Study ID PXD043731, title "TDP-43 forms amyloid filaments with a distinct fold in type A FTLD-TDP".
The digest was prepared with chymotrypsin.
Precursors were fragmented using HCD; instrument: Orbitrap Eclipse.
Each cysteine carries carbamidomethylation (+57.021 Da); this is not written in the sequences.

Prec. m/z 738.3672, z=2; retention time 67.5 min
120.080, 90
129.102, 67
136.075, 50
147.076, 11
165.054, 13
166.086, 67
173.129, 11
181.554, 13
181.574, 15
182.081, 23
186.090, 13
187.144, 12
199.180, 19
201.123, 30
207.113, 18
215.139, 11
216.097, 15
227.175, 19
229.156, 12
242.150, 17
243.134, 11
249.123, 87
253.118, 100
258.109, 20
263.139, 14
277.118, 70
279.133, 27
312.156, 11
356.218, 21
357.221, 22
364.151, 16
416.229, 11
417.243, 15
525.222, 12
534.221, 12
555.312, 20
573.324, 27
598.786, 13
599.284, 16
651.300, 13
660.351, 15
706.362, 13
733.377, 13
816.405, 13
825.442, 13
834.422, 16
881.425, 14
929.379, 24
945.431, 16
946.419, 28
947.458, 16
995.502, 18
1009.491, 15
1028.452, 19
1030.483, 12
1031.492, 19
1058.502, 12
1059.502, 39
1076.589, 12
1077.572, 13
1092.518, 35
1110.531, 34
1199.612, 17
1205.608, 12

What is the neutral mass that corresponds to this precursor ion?
Result 1474.720 Da; calc: (m/z − 1.00728) × 2.

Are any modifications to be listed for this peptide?
No, there is none to report.

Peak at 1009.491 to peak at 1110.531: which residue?
Spacing 101.040 -> threonine (T), residue mass 101.048.

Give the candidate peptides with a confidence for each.
FESSTVKTETISF
Chance of being right: 0.99

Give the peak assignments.
  120.080 immonium F
  166.086 y1
  249.123 a2
  253.118 y2
  277.118 b2
  364.151 b3
  534.221 b5-H2O
  651.300 b6
  825.442 y7
  1009.491 b9
  1092.518 b10-H2O
  1110.531 b10
  1199.612 y11
  1205.608 b11-H2O

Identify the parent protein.
Band 4.1-like protein 3 (EPB41L3, Q9Y2J2), residues 946 to 958.